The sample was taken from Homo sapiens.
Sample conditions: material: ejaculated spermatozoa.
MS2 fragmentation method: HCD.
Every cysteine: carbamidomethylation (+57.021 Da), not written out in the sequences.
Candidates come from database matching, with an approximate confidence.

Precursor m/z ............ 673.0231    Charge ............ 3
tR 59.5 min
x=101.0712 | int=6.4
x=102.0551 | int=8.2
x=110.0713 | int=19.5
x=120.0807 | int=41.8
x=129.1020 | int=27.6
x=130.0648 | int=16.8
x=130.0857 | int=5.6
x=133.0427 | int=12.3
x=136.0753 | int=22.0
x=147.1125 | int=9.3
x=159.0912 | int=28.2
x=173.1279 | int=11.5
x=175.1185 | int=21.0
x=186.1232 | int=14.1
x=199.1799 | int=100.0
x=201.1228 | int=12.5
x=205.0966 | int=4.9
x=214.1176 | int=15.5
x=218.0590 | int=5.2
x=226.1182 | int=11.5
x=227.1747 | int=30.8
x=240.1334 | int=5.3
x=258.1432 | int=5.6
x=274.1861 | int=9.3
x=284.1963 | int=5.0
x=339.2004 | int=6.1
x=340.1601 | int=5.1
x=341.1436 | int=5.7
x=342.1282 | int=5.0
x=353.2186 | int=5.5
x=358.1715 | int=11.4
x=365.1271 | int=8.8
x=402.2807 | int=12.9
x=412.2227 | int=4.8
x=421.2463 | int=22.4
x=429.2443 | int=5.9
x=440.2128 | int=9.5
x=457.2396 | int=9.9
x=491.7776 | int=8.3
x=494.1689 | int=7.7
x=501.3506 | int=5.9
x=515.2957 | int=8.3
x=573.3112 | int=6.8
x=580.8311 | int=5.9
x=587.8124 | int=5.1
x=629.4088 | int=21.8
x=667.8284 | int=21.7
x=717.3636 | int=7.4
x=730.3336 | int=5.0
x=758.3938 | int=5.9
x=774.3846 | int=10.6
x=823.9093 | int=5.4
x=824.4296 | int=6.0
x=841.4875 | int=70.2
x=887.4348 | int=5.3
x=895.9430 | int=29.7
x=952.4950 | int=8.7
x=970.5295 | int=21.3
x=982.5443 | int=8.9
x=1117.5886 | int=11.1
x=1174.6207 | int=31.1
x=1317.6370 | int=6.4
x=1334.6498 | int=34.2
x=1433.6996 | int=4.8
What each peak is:
175.1185 y1 +R
274.1861 y2 +V
402.2807 y3 +K
501.3506 y4 +V
629.4088 y5 +Q
841.4875 y7 +PD
421.2463 y7++
970.5295 y8 +E
1117.5886 y9 +F
1174.6207 y10 +G
587.8124 y10++
1334.6498 y11 +C
667.8284 y11++
717.3636 y12++ +V
774.3846 y13++ +N
823.9093 y14++ +V
895.9430 y16++ +GS
952.4950 y17++ +L
227.1747 b2 +IL
284.1963 b3 +G
887.4348 y16-NH3++
353.2186 b4-H2O
199.1799 a2
186.1232 internal VN-CO
205.0966 internal GF
214.1176 internal VN
218.0590 internal CG
240.1334 internal LGS-H2O
258.1432 internal LGS
341.1436 internal PDQ
342.1282 internal EPD
358.1715 internal GSVN
365.1271 internal CGF
440.2128 internal PDQV
494.1689 internal CGFE
101.0712 Imm-Q
102.0551 Imm-E
120.0807 Imm-F
133.0427 Imm-C(cam)
Top hit: ILGSVNVCGFEPDQVKVR - 99%
Calculated monoisotopic mass: 2016.0462 Da
Source protein: Outer dense fiber protein 1 (ODF1, Q14990)
Measured neutral mass: 2016.047 Da
Residues whose order the peaks leave open: P12-D13